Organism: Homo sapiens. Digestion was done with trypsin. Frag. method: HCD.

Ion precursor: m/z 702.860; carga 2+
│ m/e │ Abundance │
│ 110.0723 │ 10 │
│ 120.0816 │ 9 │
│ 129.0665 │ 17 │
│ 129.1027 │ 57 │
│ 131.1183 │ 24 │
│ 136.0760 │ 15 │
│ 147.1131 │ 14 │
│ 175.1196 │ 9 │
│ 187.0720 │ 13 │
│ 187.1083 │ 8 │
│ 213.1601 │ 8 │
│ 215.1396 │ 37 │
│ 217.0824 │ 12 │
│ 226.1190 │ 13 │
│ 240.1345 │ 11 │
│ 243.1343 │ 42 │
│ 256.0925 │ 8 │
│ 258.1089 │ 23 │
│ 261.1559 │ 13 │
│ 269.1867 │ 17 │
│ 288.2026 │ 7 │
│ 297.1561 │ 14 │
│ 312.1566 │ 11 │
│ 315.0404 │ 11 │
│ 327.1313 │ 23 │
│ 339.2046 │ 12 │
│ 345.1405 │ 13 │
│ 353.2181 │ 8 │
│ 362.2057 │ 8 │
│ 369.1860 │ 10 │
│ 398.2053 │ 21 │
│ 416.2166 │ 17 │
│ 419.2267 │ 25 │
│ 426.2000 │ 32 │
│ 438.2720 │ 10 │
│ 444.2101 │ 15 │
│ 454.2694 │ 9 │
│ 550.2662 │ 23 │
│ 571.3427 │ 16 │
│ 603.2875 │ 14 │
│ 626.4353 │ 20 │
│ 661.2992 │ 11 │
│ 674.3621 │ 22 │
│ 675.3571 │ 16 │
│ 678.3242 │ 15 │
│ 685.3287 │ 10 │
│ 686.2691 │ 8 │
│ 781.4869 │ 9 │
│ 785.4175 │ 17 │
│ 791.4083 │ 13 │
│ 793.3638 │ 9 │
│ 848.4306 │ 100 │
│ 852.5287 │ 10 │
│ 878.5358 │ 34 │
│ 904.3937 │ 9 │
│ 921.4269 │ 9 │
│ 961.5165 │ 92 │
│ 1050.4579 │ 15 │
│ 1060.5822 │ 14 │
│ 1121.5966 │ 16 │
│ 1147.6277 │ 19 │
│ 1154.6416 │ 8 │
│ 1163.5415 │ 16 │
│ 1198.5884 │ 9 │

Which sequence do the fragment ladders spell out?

In neutral form, the 2+ precursor at m/z 702.860 has a mass of 1403.705 Da.

From the C-terminus, the y series, with water plus one proton (19.018) as its origin:
y1 147.1131: +128.0953 = K
y2 261.1559: +114.0428 = N
y3 362.2057: +101.0498 = T
y4 419.2267: +57.0210 = G
y5 550.2662: +131.0395 = M
y6 678.3242: +128.0580 = Q
y7 791.4083: +113.0841 = L/I
y8 848.4306: +57.0223 = G
y9 961.5165: +113.0859 = L/I
y10 1060.5822: +99.0657 = V
The whole peptide (MH+) lies 344.13 above the last y ion, matching an unassigned stretch

The b ladder begins at 1.007 (a proton) and is read from the N-terminus:
b ion 129.0665: +128.0592 = a gap that may be Q, or A + G (this step gives no order)
b ion 258.1089: +129.0424 = maybe E
b ion 345.1405: +87.0316 = S
b ion 444.2101: +99.0696 = V

The steps fix (128.0592 Da)(129.0424 Da)SVLGLQMGTNK, where a mass stands for residues that they leave open. Each L may be isoleucine.

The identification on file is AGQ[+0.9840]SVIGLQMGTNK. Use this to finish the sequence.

128.0592 Da is AG, whose residues add up to 128.059.
129.0424 Da is Q[+0.9840], whose residues add up to 129.043.
Whole peptide: calculated 1403.708 Da, measured 1403.705.

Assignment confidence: 99%
Fragment assignments: 147.1131: y(1), 261.1559: y(2), 362.2057: y(3), 419.2267: y(4), 550.2662: y(5), 678.3242: y(6), 791.4083: y(7), 848.4306: y(8), 961.5165: y(9), 1060.5822: y(10), 129.0665: b(2), 258.1089: b(3), 345.1405: b(4), 444.2101: b(5), 129.1027: y(1)-H2O, 661.2992: y(6)-NH3, 327.1313: b(4)-H2O, 426.2000: b(5)-H2O, 416.2166: a(5), 187.0720: int(GQ[+0.9840]), 187.1083: int(SV), 213.1601: int(VI), 217.0824: int(Q[+0.9840]S)